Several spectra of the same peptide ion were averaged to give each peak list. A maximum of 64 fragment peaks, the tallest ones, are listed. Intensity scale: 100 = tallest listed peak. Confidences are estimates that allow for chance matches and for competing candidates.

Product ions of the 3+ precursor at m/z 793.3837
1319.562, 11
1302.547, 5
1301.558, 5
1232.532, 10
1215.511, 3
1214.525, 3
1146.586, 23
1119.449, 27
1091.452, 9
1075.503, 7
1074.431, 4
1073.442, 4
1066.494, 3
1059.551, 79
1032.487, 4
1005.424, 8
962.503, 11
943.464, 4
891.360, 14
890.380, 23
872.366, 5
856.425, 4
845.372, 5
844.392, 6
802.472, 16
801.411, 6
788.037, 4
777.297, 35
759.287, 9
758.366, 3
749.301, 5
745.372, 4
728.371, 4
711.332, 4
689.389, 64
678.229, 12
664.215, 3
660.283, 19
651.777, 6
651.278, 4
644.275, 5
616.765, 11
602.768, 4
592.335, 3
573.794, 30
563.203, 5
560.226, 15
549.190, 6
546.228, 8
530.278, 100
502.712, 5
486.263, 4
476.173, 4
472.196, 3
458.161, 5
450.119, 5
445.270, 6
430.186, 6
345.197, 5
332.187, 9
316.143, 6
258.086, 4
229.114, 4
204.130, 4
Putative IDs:
1. DISC[+57.0215]SDVLNDLSPC[+57.0215]LPFLQGK [99%]
Modifications: carbamidomethylation on C4 and carbamidomethylation on C14
Calculated monoisotopic mass: 2377.1294 Da
Labelled peaks:
- 204.130: y2 +GK
- 332.187: y3 +Q
- 445.270: y4 +L
- 592.335: y5 +F
- 689.389: y6 +P
- 345.197: y6 2+
- 802.472: y7 +L
- 962.503: y8 +C[+57.0215]
- 1059.551: y9 +P
- 530.278: y9 2+
- 1146.586: y10 +S
- 573.794: y10 2+
- 801.411: y14 2+
- 1075.503: y19 2+
- 229.114: b2 +DI
- 316.143: b3 +S
- 476.173: b4 +C[+57.0215]
- 563.203: b5 +S
- 678.229: b6 +D
- 777.297: b7 +V
- 890.380: b8 +L
- 1119.449: b10 +ND
- 1232.532: b11 +L
- 1319.562: b12 +S
- 943.464: y17-NH3 2+
- 1066.494: y19-H2O 2+
- 458.161: b4-H2O
- 759.287: b7-H2O
- 872.366: b8-H2O
- 1214.525: b11-H2O
- 1215.511: b11-NH3
- 1301.558: b12-H2O
- 1302.547: b12-NH3
- 749.301: a7
- 1091.452: a10
- 258.086: int. PC[+57.0215]
- 430.186: int. NDLS
- 450.119: int. SC[+57.0215]SD
- 486.263: int. PFLQ
- 728.371: int. PC[+57.0215]LPFL

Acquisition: Sampled organism(s): Zea mays. Fragmentation: CID.